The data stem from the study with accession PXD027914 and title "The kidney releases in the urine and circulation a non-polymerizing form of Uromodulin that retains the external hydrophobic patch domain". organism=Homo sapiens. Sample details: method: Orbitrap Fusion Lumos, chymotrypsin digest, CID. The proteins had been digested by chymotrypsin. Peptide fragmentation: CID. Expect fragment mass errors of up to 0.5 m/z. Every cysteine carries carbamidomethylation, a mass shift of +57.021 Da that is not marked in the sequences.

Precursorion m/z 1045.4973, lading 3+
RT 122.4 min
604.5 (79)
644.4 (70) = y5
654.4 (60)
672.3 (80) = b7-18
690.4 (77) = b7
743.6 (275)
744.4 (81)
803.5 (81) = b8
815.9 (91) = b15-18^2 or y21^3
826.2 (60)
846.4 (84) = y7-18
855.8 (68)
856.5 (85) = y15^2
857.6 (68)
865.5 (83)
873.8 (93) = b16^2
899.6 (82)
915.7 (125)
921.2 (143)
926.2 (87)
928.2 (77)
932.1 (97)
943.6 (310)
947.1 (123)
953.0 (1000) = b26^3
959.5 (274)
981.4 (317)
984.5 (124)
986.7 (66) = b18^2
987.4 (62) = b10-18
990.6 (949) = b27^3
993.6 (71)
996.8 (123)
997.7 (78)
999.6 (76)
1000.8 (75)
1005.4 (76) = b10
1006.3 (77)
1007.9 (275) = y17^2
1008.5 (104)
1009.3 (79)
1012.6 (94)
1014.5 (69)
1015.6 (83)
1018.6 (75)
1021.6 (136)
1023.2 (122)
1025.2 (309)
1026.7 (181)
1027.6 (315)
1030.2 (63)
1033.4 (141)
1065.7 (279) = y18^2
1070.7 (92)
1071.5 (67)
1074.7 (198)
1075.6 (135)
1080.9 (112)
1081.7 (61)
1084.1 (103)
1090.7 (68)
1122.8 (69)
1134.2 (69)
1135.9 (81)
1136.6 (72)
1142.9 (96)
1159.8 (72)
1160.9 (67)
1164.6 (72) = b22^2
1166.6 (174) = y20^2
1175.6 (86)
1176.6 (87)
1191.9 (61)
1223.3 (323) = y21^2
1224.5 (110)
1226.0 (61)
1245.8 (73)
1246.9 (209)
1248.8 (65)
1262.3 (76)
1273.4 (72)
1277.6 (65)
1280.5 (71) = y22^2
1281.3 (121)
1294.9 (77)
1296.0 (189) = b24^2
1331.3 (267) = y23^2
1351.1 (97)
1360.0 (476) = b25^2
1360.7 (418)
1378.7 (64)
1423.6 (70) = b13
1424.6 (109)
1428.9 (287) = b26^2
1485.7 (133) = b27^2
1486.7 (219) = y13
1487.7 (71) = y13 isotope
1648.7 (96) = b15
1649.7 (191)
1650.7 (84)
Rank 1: SGN(deam)DVTDISDDRFPKPPEIAN(deam)GYVEHLF - probable
Monoisotopic mass: 3133.4516 Da; Error: +5.9 ppm; Backbone bonds with an ion: 16 of 27; Source protein: Haptoglobin-related protein (HPR, P00739); Organism: Homo sapiens